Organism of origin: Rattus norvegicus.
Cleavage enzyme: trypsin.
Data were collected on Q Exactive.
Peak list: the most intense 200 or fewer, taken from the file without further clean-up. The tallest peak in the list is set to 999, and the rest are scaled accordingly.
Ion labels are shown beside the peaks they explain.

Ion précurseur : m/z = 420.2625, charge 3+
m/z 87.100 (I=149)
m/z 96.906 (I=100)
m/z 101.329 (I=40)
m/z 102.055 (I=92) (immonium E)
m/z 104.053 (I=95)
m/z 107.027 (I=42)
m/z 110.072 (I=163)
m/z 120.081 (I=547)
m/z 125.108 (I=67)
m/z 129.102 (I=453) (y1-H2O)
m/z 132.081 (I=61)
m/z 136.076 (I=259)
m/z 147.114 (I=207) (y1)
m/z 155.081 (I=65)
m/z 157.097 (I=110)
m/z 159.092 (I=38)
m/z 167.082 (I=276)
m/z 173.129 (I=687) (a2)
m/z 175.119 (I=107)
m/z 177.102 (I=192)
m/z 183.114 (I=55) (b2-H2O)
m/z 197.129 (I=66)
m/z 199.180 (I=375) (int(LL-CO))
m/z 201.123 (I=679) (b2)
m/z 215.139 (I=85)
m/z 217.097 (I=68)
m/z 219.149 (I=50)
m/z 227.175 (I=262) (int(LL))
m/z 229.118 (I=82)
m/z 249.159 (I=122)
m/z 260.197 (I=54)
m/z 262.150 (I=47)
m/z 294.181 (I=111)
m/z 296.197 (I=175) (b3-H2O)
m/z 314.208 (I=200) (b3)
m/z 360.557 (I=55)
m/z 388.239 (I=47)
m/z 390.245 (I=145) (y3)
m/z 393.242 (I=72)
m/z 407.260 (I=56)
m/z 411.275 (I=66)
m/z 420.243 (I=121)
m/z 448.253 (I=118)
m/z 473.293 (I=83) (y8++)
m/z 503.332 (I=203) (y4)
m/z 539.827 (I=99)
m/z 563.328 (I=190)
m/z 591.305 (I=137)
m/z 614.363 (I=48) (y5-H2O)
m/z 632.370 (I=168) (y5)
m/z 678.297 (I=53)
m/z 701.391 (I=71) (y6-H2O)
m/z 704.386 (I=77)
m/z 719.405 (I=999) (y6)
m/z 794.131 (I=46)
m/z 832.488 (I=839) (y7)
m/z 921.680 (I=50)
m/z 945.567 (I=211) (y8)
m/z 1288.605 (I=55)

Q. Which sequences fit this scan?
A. LSLLLSEISRK [99%]

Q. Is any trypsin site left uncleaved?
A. The number of missed sites is 1: after R10.